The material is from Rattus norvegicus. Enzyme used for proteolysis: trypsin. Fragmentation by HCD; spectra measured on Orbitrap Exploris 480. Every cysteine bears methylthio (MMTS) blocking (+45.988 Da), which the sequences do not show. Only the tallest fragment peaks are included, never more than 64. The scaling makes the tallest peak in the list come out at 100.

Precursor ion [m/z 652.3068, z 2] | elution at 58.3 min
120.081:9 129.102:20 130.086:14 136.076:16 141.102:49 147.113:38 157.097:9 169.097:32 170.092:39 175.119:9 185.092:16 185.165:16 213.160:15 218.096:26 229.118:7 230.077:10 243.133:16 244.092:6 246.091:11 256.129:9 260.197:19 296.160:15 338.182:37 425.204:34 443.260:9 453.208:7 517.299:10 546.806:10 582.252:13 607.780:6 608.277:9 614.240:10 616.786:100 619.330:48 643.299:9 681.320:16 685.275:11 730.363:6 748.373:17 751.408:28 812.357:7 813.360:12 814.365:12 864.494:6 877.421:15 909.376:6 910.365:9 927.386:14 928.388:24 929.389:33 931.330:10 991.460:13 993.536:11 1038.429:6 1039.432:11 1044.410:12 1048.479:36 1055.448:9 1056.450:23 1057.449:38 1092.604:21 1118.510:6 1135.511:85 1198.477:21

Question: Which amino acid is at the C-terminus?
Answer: It is lysine (K).

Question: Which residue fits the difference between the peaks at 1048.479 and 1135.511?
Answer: The interval measures 87.032 and matches serine (S), residue mass 87.032.

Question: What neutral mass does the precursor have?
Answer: Neutral mass = 2 × (m/z − 1.00728) = 1302.599 Da.

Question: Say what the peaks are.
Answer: y11++ (616.786), y10+ (1135.511), a2+ (141.102), y5+ (619.330), y1+ (147.113), y9+ (1048.479), b2+ (169.097), y1-H2O+ (129.102), y2+ (260.197), y6+ (748.373), internal PS (185.092), y7+ (877.421), y1-NH3+ (130.086), y8+ (991.460), b10+ (1044.410), b7+ (685.275), b9+ (931.330), internal PSGNEE (614.240), b3+ (256.129), internal PS-CO (157.097), y11-NH3++ (608.277), p-H2O++ (643.299), y6-H2O+ (730.363), y11-H2O++ (607.780), internal NE (244.092)

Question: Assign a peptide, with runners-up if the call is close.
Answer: APSGNEEPCLLK
ID confidence: firm, 99%
Other contenders: none close
Likely also present: NMQDMVEDYR (2+, m/z 650.77): y1+ (175.119), b2+ (246.091), y2+ (338.182), y3+ (453.208), y4+ (582.252), y5+ (681.320), y6+ (812.357), y7+ (927.386), y8+ (1055.448)